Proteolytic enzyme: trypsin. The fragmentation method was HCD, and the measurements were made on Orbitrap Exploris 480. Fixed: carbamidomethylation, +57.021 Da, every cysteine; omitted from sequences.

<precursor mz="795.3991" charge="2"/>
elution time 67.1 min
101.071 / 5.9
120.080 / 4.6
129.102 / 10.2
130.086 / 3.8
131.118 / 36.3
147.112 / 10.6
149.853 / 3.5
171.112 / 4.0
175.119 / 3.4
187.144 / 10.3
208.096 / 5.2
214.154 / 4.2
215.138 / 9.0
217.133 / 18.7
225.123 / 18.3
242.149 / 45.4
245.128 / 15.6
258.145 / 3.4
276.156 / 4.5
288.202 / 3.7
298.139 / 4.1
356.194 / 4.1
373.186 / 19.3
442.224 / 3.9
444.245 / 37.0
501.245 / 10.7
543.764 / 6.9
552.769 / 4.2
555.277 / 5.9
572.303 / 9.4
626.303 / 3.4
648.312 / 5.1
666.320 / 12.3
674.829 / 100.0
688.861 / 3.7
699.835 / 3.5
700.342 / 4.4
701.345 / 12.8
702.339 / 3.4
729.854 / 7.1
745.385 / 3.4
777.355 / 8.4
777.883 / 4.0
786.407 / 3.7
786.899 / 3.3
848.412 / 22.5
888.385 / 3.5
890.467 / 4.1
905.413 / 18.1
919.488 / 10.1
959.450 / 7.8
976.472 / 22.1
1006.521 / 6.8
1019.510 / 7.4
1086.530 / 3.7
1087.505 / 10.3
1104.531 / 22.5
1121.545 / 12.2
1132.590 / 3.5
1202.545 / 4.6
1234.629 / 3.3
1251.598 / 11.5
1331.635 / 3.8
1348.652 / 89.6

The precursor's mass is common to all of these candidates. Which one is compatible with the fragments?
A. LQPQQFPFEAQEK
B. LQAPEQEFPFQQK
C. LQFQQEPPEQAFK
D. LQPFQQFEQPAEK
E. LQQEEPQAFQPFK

LQPFQQFEQPAEK (D).

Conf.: very strong, 99%
Identified fragments:
101.071  imm(Q)
120.080  imm(F)
129.102  y1-H2O+
130.086  y1-NH3+
147.112  y1+
214.154  a2+
217.133  int. PF-CO
225.123  b2-NH3+
242.149  b2+
245.128  int. PF
258.145  y2-H2O+
276.156  y2+
298.139  int. PAE
373.186  int. QPF
444.245  y4+
501.245  int. QPFQ
543.764  y9-H2O++
552.769  y9++
555.277  y5-NH3+
572.303  y5+
626.303  y10++
648.312  int. PFQQF
666.320  y11-NH3++
674.829  y11++
701.345  y6+
729.854  y12-H2O++
777.355  int. PFQQFE
848.412  y7+
959.450  y8-NH3+
976.472  y8+
1087.505  y9-NH3+
1104.531  y9+
1251.598  y10+
1331.635  y11-NH3+
1348.652  y11+
Probable second peptide in the scan: LGANIDSPGVNIYEK (2+), giving b2+ 171.112, b4+ 356.194, y8+ 919.488, y9+ 1006.521, y10+ 1121.545, y11+ 1234.629